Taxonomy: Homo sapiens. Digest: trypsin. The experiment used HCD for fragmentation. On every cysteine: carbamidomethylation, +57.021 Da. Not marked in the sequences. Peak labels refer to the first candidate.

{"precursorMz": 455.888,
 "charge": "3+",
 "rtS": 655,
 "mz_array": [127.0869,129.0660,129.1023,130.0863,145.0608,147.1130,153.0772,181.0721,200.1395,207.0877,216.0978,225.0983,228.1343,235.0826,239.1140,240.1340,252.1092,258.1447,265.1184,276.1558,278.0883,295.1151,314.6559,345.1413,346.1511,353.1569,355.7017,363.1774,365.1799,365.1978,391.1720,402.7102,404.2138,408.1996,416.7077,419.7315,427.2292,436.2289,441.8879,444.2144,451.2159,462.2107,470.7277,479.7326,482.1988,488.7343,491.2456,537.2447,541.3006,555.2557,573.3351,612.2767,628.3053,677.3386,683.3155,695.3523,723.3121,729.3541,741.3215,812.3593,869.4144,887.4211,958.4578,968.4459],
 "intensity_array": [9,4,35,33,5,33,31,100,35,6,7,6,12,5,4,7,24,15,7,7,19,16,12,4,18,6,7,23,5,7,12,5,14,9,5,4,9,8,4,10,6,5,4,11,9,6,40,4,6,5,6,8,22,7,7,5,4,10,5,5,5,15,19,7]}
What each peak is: y1 147.1130 | y2 276.1558 | y4 404.2138 | y5 491.2456 | y6 628.3053 | y6++ 314.6559 | y7 729.3541 | y7++ 365.1799 | y9 887.4211 | y9++ 444.2144 | y10 958.4578 | y10++ 479.7326 | b1 181.0721 | b2 295.1151 | b3 408.1996 | y1-H2O 129.1023 | y1-NH3 130.0863 | y2-H2O 258.1447 | y9-H2O 869.4144 | y10-H2O++ 470.7277 | b2-NH3 278.0883 | b3-NH3 391.1720 | b4-NH3 462.2107 | b11-NH3++ 537.2447 | a1 153.0772 | internal AG 129.0660 | internal SG 145.0608 | internal NI-CO 200.1395 | internal HS-H2O 207.0877 | internal SGA 216.0978 | internal HS 225.0983 | internal NI 228.1343 | internal TH 239.1140 | internal SGAE 345.1413 | internal HSGA 353.1569
Best match: [Carbamyl]-HNIAGTTHSGAEK (99%)
Calculated mass: 1364.6433 Da | Source protein: Tyrosine-protein phosphatase non-receptor type 12 (PTPN12, Q05209) | Stretches of unproven order: G5-T6, G10-A11